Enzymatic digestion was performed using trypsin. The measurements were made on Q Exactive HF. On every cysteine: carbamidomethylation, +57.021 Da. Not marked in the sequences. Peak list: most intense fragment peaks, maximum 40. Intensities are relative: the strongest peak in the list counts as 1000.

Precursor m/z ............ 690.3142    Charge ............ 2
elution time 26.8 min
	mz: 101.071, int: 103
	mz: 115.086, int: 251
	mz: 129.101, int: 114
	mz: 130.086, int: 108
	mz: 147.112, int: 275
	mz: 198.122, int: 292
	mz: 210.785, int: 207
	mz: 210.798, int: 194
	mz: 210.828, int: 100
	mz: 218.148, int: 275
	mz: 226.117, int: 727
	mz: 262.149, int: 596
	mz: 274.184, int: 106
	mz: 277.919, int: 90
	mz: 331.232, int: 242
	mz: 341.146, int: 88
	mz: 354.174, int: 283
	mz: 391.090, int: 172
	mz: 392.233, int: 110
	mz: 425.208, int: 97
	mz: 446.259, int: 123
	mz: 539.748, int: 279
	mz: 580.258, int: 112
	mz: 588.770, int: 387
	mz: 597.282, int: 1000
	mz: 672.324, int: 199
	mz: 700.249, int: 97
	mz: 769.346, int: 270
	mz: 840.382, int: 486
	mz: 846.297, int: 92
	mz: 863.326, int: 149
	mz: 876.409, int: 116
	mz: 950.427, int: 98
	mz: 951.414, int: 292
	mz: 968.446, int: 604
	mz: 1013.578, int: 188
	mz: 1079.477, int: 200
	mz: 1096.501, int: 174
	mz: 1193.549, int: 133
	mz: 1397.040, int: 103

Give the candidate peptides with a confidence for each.
ADPQQACYDLAK
Chance of being right: 99%
Lower-ranked matches: n/a

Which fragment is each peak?
147.112 is y1; 218.148 is y2; 331.232 is y3; 446.259 is y4; 769.346 is y6; 840.382 is y7; 968.446 is y8; 1096.501 is y9; 1193.549 is y10; 597.282 is y10²⁺; 129.101 is y1-H2O; 130.086 is y1-NH3; 950.427 is y8-H2O; 951.414 is y8-NH3; 1079.477 is y9-NH3; 539.748 is y9-H2O²⁺; 588.770 is y10-NH3²⁺; 198.122 is internal PQ-CO; 226.117 is internal PQ; 354.174 is internal PQQ; 425.208 is internal PQQA; 101.071 is Q immonium

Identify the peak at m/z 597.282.
m/z 597.282 is due to y10²⁺, that is, the last 10 residues (PQQACYDLAK), charge 2+.

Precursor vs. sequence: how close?
-3.5 ppm, based on a calculated m/z of 690.3166.